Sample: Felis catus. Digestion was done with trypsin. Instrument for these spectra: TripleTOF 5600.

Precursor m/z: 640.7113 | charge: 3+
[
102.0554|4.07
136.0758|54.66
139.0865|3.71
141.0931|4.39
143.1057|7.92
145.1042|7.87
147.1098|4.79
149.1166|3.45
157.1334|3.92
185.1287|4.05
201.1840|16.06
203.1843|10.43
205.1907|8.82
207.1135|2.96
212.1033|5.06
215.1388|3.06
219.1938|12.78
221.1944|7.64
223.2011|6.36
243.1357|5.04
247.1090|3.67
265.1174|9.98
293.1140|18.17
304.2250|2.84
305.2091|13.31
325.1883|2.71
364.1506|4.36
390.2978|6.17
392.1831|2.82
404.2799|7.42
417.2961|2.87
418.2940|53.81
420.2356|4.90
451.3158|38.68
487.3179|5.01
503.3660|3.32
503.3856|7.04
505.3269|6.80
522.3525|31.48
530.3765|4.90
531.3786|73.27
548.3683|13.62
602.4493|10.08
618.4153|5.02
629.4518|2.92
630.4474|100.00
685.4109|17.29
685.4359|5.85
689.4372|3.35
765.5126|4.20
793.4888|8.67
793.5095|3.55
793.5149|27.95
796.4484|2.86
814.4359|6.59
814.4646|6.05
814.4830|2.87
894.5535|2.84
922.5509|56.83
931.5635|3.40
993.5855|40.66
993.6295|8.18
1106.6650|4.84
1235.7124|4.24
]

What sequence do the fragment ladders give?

At charge 3+, a precursor m/z of 640.7113 gives a neutral mass of 1919.112 Da.

y ions: C-terminus first, starting mass water plus a proton (19.018):
y1 451.3158: +432.2980 = K(+304.21)
y2 522.3525: +71.0367 = A
y3 685.4109: +163.0584 = Y
y4 814.4646: +129.0537 = E
From the final y ion to the full peptide (MH+): 1105.65 = a gap, not read here

Take a proton (1.007) as the start and read the b series from the N-terminus:
b1 418.2940: +417.2867 = L/I with the terminal +304.21
b2 531.3786: +113.0846 = L/I
b3 630.4474: +99.0688 = V
b4 793.5149: +163.0675 = Y
b5 922.5509: +129.0360 = E
b6 993.5855: +71.0346 = A
b7 1106.6650: +113.0795 = L/I
b8 1235.7124: +129.0474 = E
MH+ less water exceeds the last b ion by 666.40, corresponding to a gap, not read here

The matched peptide is (+304.21)-LLVYEALEYAK(+304.21), calculated mass 1919.123 Da. Telling L from I takes more than these masses.

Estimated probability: 99%
Annotated peaks:
mz,ion
630.4474,b3
531.3786,b2
922.5509,b5
136.0758,imm. Y
418.2940,b1
993.5855,b6
451.3158,y1
522.3525,y2
793.5149,b4
293.1140,int. YE
685.4109,y3
305.2091,whole tag
602.4493,a3
265.1174,int. YE-CO
503.3856,a2
505.3269,y2-NH3
390.2978,a1
814.4646,y4
1106.6650,b7
364.1506,int. YEA
1235.7124,b8
765.5126,a4
102.0554,imm. E
185.1287,int. AL
157.1334,int. AL-CO
796.4484,y4-H2O
894.5535,a5